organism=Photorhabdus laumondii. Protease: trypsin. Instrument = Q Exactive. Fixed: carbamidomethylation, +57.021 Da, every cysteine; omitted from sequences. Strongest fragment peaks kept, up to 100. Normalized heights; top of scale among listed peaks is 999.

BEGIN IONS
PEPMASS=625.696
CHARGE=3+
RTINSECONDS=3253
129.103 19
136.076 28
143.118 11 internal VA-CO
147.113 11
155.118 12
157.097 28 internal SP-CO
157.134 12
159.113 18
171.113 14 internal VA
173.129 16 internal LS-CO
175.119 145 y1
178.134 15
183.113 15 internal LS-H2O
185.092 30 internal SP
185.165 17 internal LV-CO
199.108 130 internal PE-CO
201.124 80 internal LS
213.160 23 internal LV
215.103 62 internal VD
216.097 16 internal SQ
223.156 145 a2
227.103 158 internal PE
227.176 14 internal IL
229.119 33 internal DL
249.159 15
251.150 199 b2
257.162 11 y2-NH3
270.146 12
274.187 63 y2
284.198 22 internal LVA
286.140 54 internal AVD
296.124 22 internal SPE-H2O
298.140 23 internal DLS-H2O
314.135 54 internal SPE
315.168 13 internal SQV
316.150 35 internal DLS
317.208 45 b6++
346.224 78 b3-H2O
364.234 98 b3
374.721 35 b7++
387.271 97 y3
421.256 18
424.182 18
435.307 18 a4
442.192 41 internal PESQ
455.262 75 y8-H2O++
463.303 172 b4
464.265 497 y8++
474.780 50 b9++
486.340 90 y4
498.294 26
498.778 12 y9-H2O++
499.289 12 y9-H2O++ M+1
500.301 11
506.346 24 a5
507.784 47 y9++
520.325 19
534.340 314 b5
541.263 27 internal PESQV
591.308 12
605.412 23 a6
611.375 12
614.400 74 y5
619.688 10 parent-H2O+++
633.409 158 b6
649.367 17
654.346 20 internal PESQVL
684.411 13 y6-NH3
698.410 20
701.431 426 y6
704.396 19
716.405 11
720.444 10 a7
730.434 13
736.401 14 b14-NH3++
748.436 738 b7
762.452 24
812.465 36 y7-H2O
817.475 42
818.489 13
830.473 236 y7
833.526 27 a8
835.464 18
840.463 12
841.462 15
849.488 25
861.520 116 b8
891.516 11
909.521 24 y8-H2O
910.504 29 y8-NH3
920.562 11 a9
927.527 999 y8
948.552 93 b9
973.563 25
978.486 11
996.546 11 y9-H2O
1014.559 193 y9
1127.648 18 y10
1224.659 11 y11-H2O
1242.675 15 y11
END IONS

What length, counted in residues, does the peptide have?
17 residues in total.

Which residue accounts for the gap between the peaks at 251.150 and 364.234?
Delta = 113.084; match: leucine or isoleucine (L/I) (residue mass 113.084).

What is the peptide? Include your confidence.
HILVAVDLSPESQVLVR, 99%

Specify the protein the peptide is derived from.
Universal stress protein A (uspA, P60004), residues 5 to 21.

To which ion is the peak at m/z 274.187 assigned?
The signal at m/z 274.187 is annotated y2: the last 2 residues (VR), charge 1+.

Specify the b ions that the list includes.
b2, b3, b4, b5, b6, b7, b8 and b9.